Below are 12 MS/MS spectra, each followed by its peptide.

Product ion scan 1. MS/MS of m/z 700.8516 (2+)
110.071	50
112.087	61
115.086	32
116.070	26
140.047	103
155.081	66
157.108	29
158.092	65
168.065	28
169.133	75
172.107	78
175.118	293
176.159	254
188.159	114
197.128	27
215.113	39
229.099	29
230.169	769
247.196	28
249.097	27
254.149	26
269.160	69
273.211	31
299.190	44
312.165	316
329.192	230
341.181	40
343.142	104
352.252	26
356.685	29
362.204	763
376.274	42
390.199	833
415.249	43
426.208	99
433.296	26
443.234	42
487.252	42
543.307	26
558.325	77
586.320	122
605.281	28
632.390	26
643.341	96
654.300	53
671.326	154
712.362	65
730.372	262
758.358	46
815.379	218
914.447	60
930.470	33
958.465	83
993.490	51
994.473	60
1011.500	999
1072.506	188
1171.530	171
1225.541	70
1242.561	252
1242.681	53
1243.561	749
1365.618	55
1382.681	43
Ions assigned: 175.118 is y1 +R, 329.192 is y3 +PG, 443.234 is y4 +N, 671.326 is y6 +PM, 758.358 is y7 +S, 815.379 is y8 +G, 914.447 is y9 +V, 1011.500 is y10 +P, 390.199 is b1 +[TMT6plex]-C[Carbamidomethyl], 487.252 is b2 +P, 586.320 is b3 +V, 643.341 is b4 +G, 730.372 is b5 +S, 958.465 is b7 +PM, 1072.506 is b8 +N, 157.108 is y1-H2O, 158.092 is y1-NH3, 215.113 is y2-NH3, 312.165 is y3-NH3, 426.208 is y4-NH3, 654.300 is y6-NH3, 993.490 is y10-H2O, 994.473 is y10-NH3, 712.362 is b5-H2O, 362.204 is a1, 558.325 is a3, 930.470 is a7, 155.081 is int. PG, 169.133 is int. PV-CO, 197.128 is int. PV, 229.099 is int. PM, 254.149 is int. PVG, 341.181 is int. PVGS, 343.142 is int. PMN, 112.087 is imm(R-NH3), 230.169 is tag ion
Possible sequences:
* [TMT6plex]-C[Carbamidomethyl]PVGSPMNPGR	99%
Elemental formula: C55[13C]4H98N17[15N]O17S2
Theoretical neutral mass: 1399.6903 Da
Mass error: -1.2 ppm
Share of listed intensity explained: 72%

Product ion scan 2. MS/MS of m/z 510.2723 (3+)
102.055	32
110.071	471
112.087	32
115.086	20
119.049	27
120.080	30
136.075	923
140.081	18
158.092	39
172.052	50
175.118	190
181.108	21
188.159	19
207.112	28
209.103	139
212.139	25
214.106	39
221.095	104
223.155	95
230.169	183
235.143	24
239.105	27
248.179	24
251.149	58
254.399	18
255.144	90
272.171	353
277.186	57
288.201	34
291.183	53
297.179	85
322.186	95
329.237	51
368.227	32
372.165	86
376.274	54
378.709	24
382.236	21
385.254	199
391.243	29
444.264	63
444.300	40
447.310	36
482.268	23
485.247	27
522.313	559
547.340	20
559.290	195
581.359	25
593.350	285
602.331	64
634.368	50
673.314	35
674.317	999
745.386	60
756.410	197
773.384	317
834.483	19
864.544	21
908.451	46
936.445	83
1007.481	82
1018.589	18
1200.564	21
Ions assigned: 175.118 is y1 +R, 272.171 is y2 +P, 385.254 is y3 +I, 522.313 is y4 +H, 593.350 is y5 +A, 297.179 is y5^2+, 756.410 is y6 +Y, 378.709 is y6^2+, 1200.564 is y10, 329.237 is b1 +[TMT6plex]-V, 444.264 is b2 +D, 559.290 is b3 +D, 674.317 is b4 +D, 773.384 is b5 +V, 936.445 is b6 +Y, 1007.481 is b7 +A, 158.092 is y1-NH3, 255.144 is y2-NH3, 368.227 is y3-NH3, 745.386 is a5, 908.451 is a6, 181.108 is int. AH-CO, 209.103 is int. AH, 223.155 is int. HI-CO, 251.149 is int. HI, 322.186 is int. AHI, 372.165 is int. YAH, 485.247 is int. YAHI, 110.071 is imm(H), 112.087 is imm(R-NH3), 136.075 is imm(Y), 230.169 is tag ion
Possible sequences:
* [TMT6plex]-VDDDVYAHIPR	99%
Elemental formula: C65[13C]4H106N17[15N]O21
Theoretical neutral mass: 1527.7884 Da
Mass error: +4.3 ppm
Share of listed intensity explained: 85%

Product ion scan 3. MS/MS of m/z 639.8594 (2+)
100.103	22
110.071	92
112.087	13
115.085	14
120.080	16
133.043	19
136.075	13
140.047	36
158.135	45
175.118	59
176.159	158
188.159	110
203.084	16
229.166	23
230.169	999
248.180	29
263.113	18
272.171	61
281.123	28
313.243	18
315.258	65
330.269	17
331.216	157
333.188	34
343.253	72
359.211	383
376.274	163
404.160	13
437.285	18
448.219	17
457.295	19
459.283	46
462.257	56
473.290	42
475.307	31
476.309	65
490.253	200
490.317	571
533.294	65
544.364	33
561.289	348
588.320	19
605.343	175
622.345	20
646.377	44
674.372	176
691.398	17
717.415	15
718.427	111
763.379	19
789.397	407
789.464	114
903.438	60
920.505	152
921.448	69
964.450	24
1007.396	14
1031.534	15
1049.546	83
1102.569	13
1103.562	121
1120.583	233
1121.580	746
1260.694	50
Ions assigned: 376.274 is y1 +K[TMT6plex], 490.317 is y2 +N, 605.343 is y3 +D, 718.427 is y4 +I, 789.464 is y5 +A, 920.505 is y6 +M, 359.211 is b1 +[TMT6plex]-E, 490.253 is b2 +M, 561.289 is b3 +A, 674.372 is b4 +I, 789.397 is b5 +D, 903.438 is b6 +N, 473.290 is y2-NH3, 588.320 is y3-NH3, 331.216 is a1, 462.257 is a2, 533.294 is a3, 646.377 is a4, 203.084 is int. MA, 230.169 is tag ion
Possible sequences:
* [TMT6plex]-EMAIDNK[TMT6plex]	99%
Elemental formula: C49[13C]8H97N11[15N]2O17S
Theoretical neutral mass: 1277.7055 Da
Mass error: -1.0 ppm
Share of listed intensity explained: 62%

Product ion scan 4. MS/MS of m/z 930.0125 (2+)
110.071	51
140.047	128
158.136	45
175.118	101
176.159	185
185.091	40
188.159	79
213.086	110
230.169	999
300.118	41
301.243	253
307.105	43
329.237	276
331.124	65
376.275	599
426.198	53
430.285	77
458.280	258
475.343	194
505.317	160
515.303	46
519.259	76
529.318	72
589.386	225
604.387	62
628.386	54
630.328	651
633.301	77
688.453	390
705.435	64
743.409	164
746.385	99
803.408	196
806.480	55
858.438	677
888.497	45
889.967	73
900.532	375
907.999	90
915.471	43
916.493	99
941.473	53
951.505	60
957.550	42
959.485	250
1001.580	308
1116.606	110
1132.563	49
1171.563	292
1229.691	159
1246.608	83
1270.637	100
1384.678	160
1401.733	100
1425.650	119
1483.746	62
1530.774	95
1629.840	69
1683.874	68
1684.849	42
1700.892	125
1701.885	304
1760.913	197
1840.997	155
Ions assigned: 376.275 is y1 +K[TMT6plex], 475.343 is y2 +V, 589.386 is y3 +N, 1229.691 is y9, 1401.733 is y11 +GD, 1530.774 is y12 +E, 329.237 is b1 +[TMT6plex]-V, 458.280 is b2 +E, 515.303 is b3 +G, 630.328 is b4 +D, 1270.637 is b10, 1384.678 is b11 +N, 1483.746 is b12 +V, 301.243 is a1, 430.285 is a2, 230.169 is tag ion
Possible sequences:
* [TMT6plex]-VEGDVDTPDINVK[TMT6plex]	99%
Elemental formula: C75[13C]8H137N17[15N]2O28
Theoretical neutral mass: 1858.0090 Da
Mass error: +0.8 ppm
Share of listed intensity explained: 41%

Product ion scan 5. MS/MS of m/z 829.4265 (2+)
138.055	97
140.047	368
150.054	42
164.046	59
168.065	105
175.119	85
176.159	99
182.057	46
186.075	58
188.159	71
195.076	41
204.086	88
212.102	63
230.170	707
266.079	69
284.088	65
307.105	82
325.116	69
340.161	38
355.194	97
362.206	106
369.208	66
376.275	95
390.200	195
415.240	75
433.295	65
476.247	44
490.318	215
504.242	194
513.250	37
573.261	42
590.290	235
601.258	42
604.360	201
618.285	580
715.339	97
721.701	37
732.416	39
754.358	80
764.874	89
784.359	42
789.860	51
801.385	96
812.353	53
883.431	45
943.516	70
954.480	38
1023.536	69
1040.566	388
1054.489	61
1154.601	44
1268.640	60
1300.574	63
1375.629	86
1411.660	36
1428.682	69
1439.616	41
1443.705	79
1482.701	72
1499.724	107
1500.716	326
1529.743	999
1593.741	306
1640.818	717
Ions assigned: 376.275 is y1 +K[TMT6plex], 433.295 is y2 +G, 490.318 is y3 +G, 604.360 is y4 +N, 732.416 is y5 +Q, 415.240 is y6^2+ +P, 943.516 is y7 +N, 1040.566 is y8 +P, 1154.601 is y9 +N, 1268.640 is y10 +N, 390.200 is b1 +[TMT6plex]-C[Carbamidomethyl], 504.242 is b2 +N, 618.285 is b3 +N, 715.339 is b4 +P, 1054.489 is b7 +NPQ, 1023.536 is y8-NH3, 601.258 is b3-NH3, 812.353 is b5-NH3, 362.206 is a1, 476.247 is a2, 590.290 is a3, 340.161 is int. NPQ, 230.170 is tag ion
Possible sequences:
* [TMT6plex]-C[Carbamidomethyl]NNPNPQNGGK[TMT6plex]	99%
Elemental formula: C62[13C]8H114N20[15N]2O22S
Theoretical neutral mass: 1656.8408 Da
Mass error: -1.4 ppm
Share of listed intensity explained: 42%

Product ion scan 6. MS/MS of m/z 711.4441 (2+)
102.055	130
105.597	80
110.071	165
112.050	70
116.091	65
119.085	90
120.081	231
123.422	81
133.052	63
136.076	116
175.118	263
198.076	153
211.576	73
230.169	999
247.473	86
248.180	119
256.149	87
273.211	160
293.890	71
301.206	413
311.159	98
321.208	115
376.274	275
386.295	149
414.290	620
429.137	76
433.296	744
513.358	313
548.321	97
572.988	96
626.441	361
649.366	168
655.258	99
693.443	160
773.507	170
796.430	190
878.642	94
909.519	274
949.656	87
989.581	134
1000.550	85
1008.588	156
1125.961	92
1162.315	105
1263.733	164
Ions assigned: 376.274 is y1 +K[TMT6plex], 433.296 is y2 +G, 548.321 is y3 +D, 649.366 is y4 +T, 796.430 is y5 +F, 909.519 is y6 +L, 1008.588 is y7 +V, 301.206 is b1 +[TMT6plex]-A, 414.290 is b2 +I, 513.358 is b3 +V, 626.441 is b4 +L, 773.507 is b5 +F, 989.581 is b7 +TD, 273.211 is a1, 386.295 is a2, 120.081 is imm(F), 230.169 is tag ion
Possible sequences:
* [TMT6plex]-AIVLFTDGK[TMT6plex]	99%
Elemental formula: C61[13C]8H114N12[15N]2O17
Theoretical neutral mass: 1420.8695 Da
Mass error: +2.9 ppm
Share of listed intensity explained: 65%

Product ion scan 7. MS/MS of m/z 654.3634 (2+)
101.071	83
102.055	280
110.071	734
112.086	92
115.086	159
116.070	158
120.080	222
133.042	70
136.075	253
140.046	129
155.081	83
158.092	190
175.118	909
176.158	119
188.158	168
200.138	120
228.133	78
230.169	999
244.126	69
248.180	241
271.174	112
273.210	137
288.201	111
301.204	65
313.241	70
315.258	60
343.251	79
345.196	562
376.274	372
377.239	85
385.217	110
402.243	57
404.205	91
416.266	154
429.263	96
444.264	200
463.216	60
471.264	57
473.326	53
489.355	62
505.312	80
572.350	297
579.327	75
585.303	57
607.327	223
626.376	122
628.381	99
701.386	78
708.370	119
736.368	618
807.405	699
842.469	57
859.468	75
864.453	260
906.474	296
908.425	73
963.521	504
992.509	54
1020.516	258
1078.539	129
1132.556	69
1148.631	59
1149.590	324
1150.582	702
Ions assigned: 175.118 is y1 +R, 288.201 is y2 +I, 402.243 is y3 +N, 572.350 is y5 +AV, 701.386 is y6 +E, 864.453 is y7 +Y, 963.521 is y8 +V, 345.196 is b1 +[TMT6plex]-D, 444.264 is b2 +V, 607.327 is b3 +Y, 736.368 is b4 +E, 807.405 is b5 +A, 906.474 is b6 +V, 1020.516 is b7 +N, 158.092 is y1-NH3, 271.174 is y2-NH3, 385.217 is y3-NH3, 416.266 is a2, 579.327 is a3, 708.370 is a4, 200.138 is int. NI-CO, 228.133 is int. NI, 463.216 is int. VYEA, 102.055 is imm(E), 112.086 is imm(R-NH3), 136.075 is imm(Y), 230.169 is tag ion
Possible sequences:
* [TMT6plex]-DVYEAVNIR	99%
Elemental formula: C55[13C]4H95N14[15N]O18
Theoretical neutral mass: 1306.7084 Da
Mass error: +2.9 ppm
Share of listed intensity explained: 59%

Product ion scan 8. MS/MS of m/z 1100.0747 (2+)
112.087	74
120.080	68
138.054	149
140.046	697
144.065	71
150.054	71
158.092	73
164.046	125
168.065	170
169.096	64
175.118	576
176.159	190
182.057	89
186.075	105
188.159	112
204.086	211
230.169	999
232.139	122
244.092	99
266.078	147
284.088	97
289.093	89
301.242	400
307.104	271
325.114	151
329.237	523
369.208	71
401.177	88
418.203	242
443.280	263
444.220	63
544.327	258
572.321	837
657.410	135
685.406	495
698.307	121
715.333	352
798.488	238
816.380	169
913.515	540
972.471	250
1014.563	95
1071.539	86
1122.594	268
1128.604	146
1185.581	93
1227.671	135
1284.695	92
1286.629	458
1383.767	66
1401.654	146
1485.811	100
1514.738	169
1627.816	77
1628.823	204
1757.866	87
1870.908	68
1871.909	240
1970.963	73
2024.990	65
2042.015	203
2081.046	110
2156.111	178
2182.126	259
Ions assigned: 175.118 is y1 +R, 418.203 is y3 +NE, 715.333 is y6 +PAE, 816.380 is y7 +T, 972.471 is y9 +GV, 1071.539 is y10 +V, 1185.581 is y11 +N, 1286.629 is y12 +T, 1401.654 is y13 +D, 1514.738 is y14 +L, 1627.816 is y15 +I, 1870.908 is y17 +NE, 329.237 is b1 +[TMT6plex]-V, 443.280 is b2 +N, 572.321 is b3 +E, 685.406 is b4 +I, 798.488 is b5 +L, 913.515 is b6 +D, 1014.563 is b7 +T, 1128.604 is b8 +N, 1227.671 is b9 +V, 1284.695 is b10 +G, 1383.767 is b11 +V, 158.092 is y1-NH3, 401.177 is y3-NH3, 698.307 is y6-NH3, 301.242 is a1, 544.327 is a3, 657.410 is a4, 169.096 is int. PA, 244.092 is int. NE, 112.087 is imm(R-NH3), 230.169 is tag ion
Possible sequences:
* [TMT6plex]-VNEILDTNVGVTPAENER	99%
Elemental formula: C90[13C]4H156N25[15N]O34
Theoretical neutral mass: 2198.1382 Da
Mass error: -1.5 ppm
Share of listed intensity explained: 63%

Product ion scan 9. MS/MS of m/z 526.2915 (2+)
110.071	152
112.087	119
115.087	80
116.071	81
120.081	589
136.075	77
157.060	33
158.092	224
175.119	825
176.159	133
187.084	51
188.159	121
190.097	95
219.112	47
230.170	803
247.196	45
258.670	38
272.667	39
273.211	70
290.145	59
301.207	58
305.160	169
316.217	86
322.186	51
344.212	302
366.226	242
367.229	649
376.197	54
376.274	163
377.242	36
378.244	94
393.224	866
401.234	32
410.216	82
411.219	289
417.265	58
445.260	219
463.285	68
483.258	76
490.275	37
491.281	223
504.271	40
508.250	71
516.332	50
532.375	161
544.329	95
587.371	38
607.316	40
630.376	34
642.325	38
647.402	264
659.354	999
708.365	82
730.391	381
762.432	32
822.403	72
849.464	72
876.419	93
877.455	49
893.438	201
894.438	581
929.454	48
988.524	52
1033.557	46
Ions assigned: 175.119 is y1 +R, 322.186 is y2 +F, 393.224 is y3 +A, 508.250 is y4 +D, 607.316 is y5 +V, 708.365 is y6 +T, 344.212 is b1 +[TMT6plex]-N, 445.260 is b2 +T, 544.329 is b3 +V, 659.354 is b4 +D, 730.391 is b5 +A, 877.455 is b6 +F, 158.092 is y1-NH3, 305.160 is y2-NH3, 376.197 is y3-NH3, 642.325 is b4-NH3, 316.217 is a1, 417.265 is a2, 516.332 is a3, 849.464 is a6, 219.112 is int. AF, 112.087 is imm(R-NH3), 120.081 is imm(F), 230.170 is tag ion
Possible sequences:
* [TMT6plex]-NTVDAFR	99%
Elemental formula: C43[13C]4H75N12[15N]O14
Theoretical neutral mass: 1050.5661 Da
Mass error: +2.2 ppm
Share of listed intensity explained: 57%

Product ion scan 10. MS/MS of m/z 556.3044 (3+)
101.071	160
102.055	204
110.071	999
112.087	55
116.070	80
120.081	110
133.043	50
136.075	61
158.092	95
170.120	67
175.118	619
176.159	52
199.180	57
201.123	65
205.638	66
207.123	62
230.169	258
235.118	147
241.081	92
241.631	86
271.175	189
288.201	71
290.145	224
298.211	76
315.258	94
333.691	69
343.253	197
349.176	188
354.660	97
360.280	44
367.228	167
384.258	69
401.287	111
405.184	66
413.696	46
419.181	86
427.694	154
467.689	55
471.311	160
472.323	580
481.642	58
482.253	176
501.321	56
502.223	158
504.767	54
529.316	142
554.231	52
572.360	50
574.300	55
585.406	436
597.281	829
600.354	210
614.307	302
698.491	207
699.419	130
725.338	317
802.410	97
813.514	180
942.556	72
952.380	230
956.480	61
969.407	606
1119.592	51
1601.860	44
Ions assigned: 175.118 is y1 +R, 288.201 is y2 +L, 401.287 is y3 +L, 472.323 is y4 +A, 585.406 is y5 +L, 698.491 is y6 +L, 813.514 is y7 +D, 942.556 is y8 +E, 367.228 is b1 +[TMT6plex]-H, 482.253 is b2 +D, 241.631 is b2^2+, 597.281 is b3 +D, 725.338 is b4 +Q, 427.694 is b5^2+ +E, 969.407 is b6 +D, 158.092 is y1-NH3, 271.175 is y2-NH3, 384.258 is y3-NH3, 354.660 is b4-NH3^2+, 419.181 is b5-NH3^2+, 952.380 is b6-NH3, 298.211 is int. LLA, 101.071 is imm(Q), 102.055 is imm(E), 110.071 is imm(H), 112.087 is imm(R-NH3), 230.169 is tag ion
Possible sequences:
* [TMT6plex]-HDDQEDLLALLR	99%
Elemental formula: C69[13C]4H120N19[15N]O24
Theoretical neutral mass: 1665.8889 Da
Mass error: +1.5 ppm
Share of listed intensity explained: 67%

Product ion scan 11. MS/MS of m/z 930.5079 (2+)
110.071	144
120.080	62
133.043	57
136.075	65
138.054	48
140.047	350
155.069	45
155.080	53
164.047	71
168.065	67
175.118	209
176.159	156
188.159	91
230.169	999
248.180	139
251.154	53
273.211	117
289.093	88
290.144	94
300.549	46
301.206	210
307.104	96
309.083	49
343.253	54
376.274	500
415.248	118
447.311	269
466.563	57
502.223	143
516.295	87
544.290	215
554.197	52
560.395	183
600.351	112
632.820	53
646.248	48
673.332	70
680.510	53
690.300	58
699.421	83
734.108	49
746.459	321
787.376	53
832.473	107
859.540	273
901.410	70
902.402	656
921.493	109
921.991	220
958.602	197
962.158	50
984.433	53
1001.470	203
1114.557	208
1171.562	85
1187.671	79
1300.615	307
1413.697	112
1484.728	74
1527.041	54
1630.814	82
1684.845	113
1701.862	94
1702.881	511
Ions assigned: 376.274 is y1 +K[TMT6plex], 447.311 is y2 +A, 560.395 is y3 +I, 746.459 is y5 +GE, 859.540 is y6 +L, 958.602 is y7 +V, 1187.671 is y9 +ND, 301.206 is b1 +[TMT6plex]-A, 415.248 is b2 +N, 544.290 is b3 +E, 673.332 is b4 +E, 787.376 is b5 +N, 902.402 is b6 +D, 1001.470 is b7 +V, 1114.557 is b8 +L, 1171.562 is b9 +G, 1300.615 is b10 +E, 1413.697 is b11 +I, 1484.728 is b12 +A, 984.433 is b7-NH3, 273.211 is a1, 516.295 is a3, 921.493 is prec-H2O^2+, 921.991 is prec-NH3^2+, 230.169 is tag ion
Possible sequences:
* [TMT6plex]-ANEENDVLGEIAK[TMT6plex]	99%
Elemental formula: C74[13C]8H136N18[15N]2O28
Theoretical neutral mass: 1859.0042 Da
Mass error: -1.6 ppm
Share of listed intensity explained: 60%

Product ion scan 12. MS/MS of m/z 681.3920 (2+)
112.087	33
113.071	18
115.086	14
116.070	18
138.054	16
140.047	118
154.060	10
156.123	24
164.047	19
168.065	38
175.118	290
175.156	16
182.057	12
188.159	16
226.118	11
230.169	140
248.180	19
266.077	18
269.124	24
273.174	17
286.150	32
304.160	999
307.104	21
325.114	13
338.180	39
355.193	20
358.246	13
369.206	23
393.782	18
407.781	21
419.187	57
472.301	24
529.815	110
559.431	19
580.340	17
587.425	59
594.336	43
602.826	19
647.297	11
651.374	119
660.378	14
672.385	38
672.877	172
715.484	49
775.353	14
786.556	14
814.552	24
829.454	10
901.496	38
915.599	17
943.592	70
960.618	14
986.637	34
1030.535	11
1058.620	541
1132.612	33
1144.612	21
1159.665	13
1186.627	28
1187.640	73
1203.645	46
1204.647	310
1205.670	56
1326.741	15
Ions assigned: 175.118 is y1 +R, 304.160 is y2 +E, 419.187 is y3 +D, 647.297 is y5 +VE, 775.353 is y6 +Q, 587.425 is b1 +[TMT6plex]-K[TMT6plex], 715.484 is b2 +Q, 814.552 is b3 +V, 943.592 is b4 +E, 472.301 is b4^2+, 1058.620 is b5 +D, 529.815 is b5^2+, 594.336 is b6^2+ +E, 286.150 is y2-H2O, 559.431 is a1, 786.556 is a3, 915.599 is a4, 672.385 is prec-H2O^2+, 672.877 is prec-NH3^2+, 112.087 is imm(R-NH3), 230.169 is tag ion
Possible sequences:
* [TMT6plex]-K[TMT6plex]QVEDER	98%
Elemental formula: C52[13C]8H102N14[15N]2O19
Theoretical neutral mass: 1360.7716 Da
Mass error: -1.6 ppm
Share of listed intensity explained: 66%

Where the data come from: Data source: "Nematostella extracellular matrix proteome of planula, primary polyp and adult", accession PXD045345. The origin of the sample is Nematostella vectensis. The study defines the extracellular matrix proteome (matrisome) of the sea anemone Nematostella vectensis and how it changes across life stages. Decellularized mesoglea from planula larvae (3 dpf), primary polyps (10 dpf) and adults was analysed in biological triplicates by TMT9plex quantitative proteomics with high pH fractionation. Peptides were generated by digestion with trypsin. Analysis was carried out on Q Exactive.